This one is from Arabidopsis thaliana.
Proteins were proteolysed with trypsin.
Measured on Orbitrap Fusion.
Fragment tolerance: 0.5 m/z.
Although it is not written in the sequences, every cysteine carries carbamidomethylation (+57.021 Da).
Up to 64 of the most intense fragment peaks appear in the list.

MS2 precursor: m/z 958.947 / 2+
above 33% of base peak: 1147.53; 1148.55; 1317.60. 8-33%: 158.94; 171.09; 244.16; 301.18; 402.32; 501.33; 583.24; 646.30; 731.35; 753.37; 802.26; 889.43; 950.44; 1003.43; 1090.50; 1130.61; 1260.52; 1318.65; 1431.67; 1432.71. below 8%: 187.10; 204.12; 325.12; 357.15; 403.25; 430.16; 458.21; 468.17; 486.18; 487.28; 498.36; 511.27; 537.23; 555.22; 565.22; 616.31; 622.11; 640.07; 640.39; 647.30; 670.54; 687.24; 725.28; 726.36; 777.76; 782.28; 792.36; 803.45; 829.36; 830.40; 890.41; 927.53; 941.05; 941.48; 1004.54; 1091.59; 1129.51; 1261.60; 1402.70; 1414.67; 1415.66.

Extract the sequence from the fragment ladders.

The 2+ precursor ion, m/z 958.947, has neutral mass 1915.879 Da.

y-ion series, C-terminus onward, starting at 19.018 (water plus a proton):
y2 244.16: +225.14 = possibly K/Q + P
y3 301.18: +57.02 = G
y4 402.32: +101.14 = T
y5 501.33: +99.01 = V
y6 616.31: +114.98 = D
y7 731.35: +115.04 = D
y8 802.26: +70.91 = A
y9 889.43: +87.17 = S
y10 1003.43: +114.00 = N
y11 1090.50: +87.07 = S
y12 1147.53: +57.03 = G
y13 1260.52: +112.99 = L/I
y14 1317.60: +57.08 = G
y15 1431.67: +114.07 = N
What remains between the final y ion and the whole peptide (MH+)? 485.22 = an unread stretch

In the b series, reading runs from the N-terminus and begins at a proton (1.007):
b2 171.09: +170.08 = possibly A + V, or G + L/I
b? 357.15: +186.06 = possibly W, or A + D, or E + G, or S + V
b? 486.18: +129.03 = E

From these steps alone: <gap 170.08><gap 186.06>ENGLGSNSADDVTG<gap 225.14>. L = Leu or Ile.

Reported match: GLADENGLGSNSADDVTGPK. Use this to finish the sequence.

170.08: GL, 170.106 by calculation
186.06: AD, 186.064 by calculation
225.14: PK, 225.148 by calculation
Whole peptide: calculated 1915.876 Da, measured 1915.879.

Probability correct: 0.99
Fragment assignments: {"b2": 171.09, "y2": 244.16, "y3": 301.18, "b4": 357.15, "y4": 402.32, "y4 isotope": 403.25, "a5": 458.21, "b5-H2O": 468.17, "b5": 486.18, "y5": 501.33, "b6-NH3": 583.24, "y6": 616.31, "b7-NH3": 640.39, "y7": 731.35, "b8-NH3": 753.37, "y8": 802.26, "y8 isotope": 803.45, "y17-H2O++": 829.36, "y9": 889.43, "y9 isotope": 890.41, "y10": 1003.43, "y10 isotope": 1004.54, "y11": 1090.50, "y11 isotope": 1091.59, "y12-H2O": 1129.51, "y12": 1147.53, "y12 isotope": 1148.55, "y13": 1260.52, "y13 isotope": 1261.60, "y14": 1317.60, "y14 isotope": 1318.65, "y15-NH3": 1414.67, "y15-NH3 isotope": 1415.66, "y15": 1431.67, "y15 isotope": 1432.71}